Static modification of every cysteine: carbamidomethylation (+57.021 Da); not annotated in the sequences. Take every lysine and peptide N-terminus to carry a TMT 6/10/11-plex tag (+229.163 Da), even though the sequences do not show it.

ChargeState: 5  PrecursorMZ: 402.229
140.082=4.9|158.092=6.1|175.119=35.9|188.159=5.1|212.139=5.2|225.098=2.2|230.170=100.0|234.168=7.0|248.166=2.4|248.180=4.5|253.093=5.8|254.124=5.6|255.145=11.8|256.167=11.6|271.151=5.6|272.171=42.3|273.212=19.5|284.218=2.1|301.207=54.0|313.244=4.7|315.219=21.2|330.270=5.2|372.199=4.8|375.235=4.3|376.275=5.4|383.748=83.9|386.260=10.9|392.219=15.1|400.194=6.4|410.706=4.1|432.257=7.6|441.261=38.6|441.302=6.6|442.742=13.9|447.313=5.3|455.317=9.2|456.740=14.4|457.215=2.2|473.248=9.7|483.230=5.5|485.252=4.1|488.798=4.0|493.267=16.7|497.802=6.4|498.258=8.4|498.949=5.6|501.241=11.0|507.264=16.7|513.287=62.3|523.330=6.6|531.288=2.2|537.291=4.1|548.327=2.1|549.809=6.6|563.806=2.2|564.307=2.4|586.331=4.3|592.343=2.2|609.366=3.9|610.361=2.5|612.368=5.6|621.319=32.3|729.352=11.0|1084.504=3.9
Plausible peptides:
1. APDNRETLDHKPR	0.99
Modifications: only the fixed ones
Chemical formula: C80[13C]8H145N25[15N]2O26
Intensity explained: 79%
Cleavages seen: 11 of 12
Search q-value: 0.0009
Source protein: Dolichyl-diphosphooligosaccharide--protein glycosyltransferase subunit STT3B (STT3B, Q8TCJ2)
Precursor neutral mass: 2006.109 Da
Order not shown by the fragments: N4-R5
Ions assigned:
- y1, 175.119
- y2, 272.171
- y3^2, 315.219
- y4^2, 383.748
- y4^3, 256.167
- y5^2, 441.261
- y6^2, 497.802
- y7^2, 548.327
- y10^3, 498.949
- y11^3, 537.291
- b1, 301.207
- b3, 513.287
- b5^2, 392.219
- b6^2, 456.740
- b7^2, 507.264
- b8^2, 563.806
- b9^2, 621.319
- y1-17, 158.092
- y2-17, 255.145
- y4-17^2, 375.235
- y5-18^2, 432.257
- y6-18^2, 488.798
- b7-18^2, 498.258
- a1, 273.212
- internal DH-28, 225.098
- internal DH, 253.093
- internal NR, 271.151
- internal NRE, 400.194
- internal KP, 455.317
- internal PDNR, 483.230
- internal NRET, 501.241
- whole tag, 230.170
- b8^2 iso1, 564.307

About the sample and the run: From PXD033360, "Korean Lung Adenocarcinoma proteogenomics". Taxonomy: Homo sapiens. The digesting enzyme was trypsin. Measured on Q Exactive (HCD).